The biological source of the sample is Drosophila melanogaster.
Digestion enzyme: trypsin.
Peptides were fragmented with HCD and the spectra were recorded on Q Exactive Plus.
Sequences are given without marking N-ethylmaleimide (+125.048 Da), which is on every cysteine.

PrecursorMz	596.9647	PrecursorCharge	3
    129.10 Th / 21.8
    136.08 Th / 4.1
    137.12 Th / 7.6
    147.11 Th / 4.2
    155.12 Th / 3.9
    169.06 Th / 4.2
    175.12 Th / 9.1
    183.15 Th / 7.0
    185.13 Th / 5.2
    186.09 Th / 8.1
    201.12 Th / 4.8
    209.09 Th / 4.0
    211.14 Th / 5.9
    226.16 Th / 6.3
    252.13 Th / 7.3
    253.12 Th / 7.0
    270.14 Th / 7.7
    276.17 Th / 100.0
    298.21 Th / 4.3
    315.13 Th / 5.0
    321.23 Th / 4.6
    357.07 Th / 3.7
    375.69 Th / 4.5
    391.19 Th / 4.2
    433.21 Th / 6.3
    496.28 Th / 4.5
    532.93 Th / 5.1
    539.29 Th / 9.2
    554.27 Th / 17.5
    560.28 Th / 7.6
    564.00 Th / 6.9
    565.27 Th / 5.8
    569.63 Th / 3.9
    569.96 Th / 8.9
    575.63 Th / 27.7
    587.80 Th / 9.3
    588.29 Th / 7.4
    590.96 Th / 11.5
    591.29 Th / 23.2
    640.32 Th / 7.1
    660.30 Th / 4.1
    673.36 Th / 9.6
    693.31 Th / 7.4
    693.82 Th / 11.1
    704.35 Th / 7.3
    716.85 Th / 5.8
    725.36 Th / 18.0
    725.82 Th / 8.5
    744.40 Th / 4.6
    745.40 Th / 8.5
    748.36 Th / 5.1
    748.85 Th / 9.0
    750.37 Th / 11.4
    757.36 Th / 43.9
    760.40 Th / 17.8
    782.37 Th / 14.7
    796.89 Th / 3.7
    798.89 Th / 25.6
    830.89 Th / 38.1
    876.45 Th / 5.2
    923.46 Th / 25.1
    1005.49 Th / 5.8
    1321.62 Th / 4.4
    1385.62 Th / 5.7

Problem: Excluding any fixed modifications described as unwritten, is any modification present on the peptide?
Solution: Yes (oxidation on M6).

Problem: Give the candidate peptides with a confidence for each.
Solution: KPLMEM[Oxidation]NGIRPDDTR [95%]

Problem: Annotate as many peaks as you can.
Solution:
175.12,y(1)
183.15,internal PL-CO
211.14,internal PL
226.16,b(2)
276.17,y(2)
321.23,b(3)-H2O
391.19,y(3)
554.27,y(14)+++
575.63,precursor-CH4SO+++
590.96,precursor-H2O+++
591.29,precursor-NH3+++
660.30,y(11)++
693.82,y(12)-CH4SO++
725.82,y(12)++
748.36,b(13)-H2O++
748.85,b(13)-NH3++
750.37,y(13)-CH4SO++
757.36,b(13)++
782.37,y(13)++
798.89,y(14)-CH4SO++
830.89,y(14)++